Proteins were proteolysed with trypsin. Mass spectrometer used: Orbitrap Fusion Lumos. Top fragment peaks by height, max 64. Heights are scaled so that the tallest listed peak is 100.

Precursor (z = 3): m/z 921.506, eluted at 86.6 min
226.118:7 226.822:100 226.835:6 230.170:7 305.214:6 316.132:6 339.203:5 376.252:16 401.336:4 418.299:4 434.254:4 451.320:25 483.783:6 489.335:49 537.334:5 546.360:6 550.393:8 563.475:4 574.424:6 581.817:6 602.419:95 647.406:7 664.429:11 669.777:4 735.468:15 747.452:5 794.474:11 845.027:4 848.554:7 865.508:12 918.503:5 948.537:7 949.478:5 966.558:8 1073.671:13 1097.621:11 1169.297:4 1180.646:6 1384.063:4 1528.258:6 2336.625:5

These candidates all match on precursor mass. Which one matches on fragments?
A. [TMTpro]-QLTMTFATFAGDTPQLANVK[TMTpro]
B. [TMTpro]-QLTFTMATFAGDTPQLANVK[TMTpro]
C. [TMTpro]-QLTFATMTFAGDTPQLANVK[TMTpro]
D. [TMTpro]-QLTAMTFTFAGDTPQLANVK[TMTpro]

Candidate C, [TMTpro]-QLTFATMTFAGDTPQLANVK[TMTpro]. Per candidate, the matched b and y ions number 9 for A, 10 for B, 12 for C and 9 for D.

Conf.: strong
Annotated peaks:
451.32	y1
550.39	y2
664.43	y3
735.47	y4
848.55	y5
1073.67	y7
537.33	y7++
546.36	b2
647.41	b3
794.47	b4
865.51	b5
966.56	b6
948.54	b6-H2O
1180.65	b8-H2O
339.20	internal-PQL
305.21	whole tag